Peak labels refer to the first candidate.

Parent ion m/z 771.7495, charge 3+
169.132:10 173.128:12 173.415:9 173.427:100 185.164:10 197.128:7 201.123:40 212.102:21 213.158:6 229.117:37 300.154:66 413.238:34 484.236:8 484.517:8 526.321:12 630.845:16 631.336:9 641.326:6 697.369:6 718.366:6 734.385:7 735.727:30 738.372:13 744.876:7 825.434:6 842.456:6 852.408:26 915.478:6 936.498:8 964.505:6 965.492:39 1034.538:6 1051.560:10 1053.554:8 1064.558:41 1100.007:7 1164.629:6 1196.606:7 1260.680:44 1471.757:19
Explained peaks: y(6) 738.372, y(7) 852.408, y(8) 965.492, y(9) 1064.558, y(11) 1260.680, y(11)++ 630.845, b(2) 229.117, b(3) 300.154, b(4) 413.238, b(5) 526.321, b(8) 842.456, b(10) 1053.554, b(8)-NH3 825.434, a(2) 201.123, internal PV-CO 169.132, internal VL-CO 185.164, internal PV 197.128, internal NP 212.102, internal VL 213.158
Interpretation: DLALITTNPNPVVLNSEDFIK [very high]
Elemental formula: C104H169N25O34 | Calculated monoisotopic mass: 2312.2264 Da | Explained intensity: 61% | Cleavages seen: 10 of 20 | From protein: Isocitrate dehydrogenase [NADP] (WMQ36_26685, A0ABV1DEV3) | Neutral mass: 2312.227 Da

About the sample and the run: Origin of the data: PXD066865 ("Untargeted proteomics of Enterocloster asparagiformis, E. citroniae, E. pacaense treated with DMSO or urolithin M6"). The sample: material: cell lysate; treatment: vehicle (DMSO); time: 4 h. The digest was prepared with trypsin. The measurements were made on Orbitrap Fusion.